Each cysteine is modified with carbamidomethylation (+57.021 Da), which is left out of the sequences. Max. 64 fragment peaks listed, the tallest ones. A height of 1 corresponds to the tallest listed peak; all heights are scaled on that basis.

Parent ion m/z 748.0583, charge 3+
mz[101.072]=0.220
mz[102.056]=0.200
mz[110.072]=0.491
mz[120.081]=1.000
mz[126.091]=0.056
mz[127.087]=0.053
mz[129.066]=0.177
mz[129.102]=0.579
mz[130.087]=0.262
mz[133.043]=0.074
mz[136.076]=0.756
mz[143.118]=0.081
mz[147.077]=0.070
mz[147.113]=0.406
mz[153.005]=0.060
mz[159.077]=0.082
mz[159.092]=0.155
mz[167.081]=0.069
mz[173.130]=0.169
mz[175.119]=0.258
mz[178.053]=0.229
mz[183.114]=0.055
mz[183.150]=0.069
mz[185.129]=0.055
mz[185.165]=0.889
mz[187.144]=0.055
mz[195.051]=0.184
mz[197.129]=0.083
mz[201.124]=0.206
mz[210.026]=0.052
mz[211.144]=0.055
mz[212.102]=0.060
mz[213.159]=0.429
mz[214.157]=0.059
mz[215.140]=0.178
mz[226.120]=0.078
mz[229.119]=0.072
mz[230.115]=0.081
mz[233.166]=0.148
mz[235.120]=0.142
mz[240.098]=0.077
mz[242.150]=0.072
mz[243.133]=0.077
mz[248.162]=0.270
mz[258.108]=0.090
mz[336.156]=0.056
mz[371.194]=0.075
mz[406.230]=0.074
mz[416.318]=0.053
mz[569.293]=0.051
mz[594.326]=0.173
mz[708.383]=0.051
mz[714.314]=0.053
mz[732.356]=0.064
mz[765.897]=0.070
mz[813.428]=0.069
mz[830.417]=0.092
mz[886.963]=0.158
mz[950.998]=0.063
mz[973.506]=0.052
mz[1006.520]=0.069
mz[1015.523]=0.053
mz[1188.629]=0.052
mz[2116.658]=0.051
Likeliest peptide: VLEQLEDLDSRVLYYSATK (very high, 99%)
Modifications: none; Bond coverage: 12 of 18; Species: Homo sapiens; Measured neutral mass: 2241.153 Da; Order not shown by the fragments: V1-L2, L8-D9, S10-L13, S16-A17
Fragment ions: 101.072 [Imm-Q], 102.056 [Imm-E], 129.102 [y1-H2O+], 130.087 [y1-NH3+], 136.076 [Imm-Y], 147.113 [y1+], 185.165 [a2+], 213.159 [b2+], 248.162 [y2+], 371.194 [int(LEQ)], 406.230 [y4+], 569.293 [y5+], 594.326 [y10++], 708.383 [y12++], 732.356 [y6+], 765.897 [y13++], 830.417 [y14++], 886.963 [y15++], 950.998 [y16++], 1006.520 [y17-H2O++], 1015.523 [y17++]

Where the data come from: The origin of the sample is Homo sapiens. The sample: material: colon tissue; method: LC-MS/MS, Q Exactive HF. Proteolytic enzyme: trypsin. Fragmentation was done with HCD.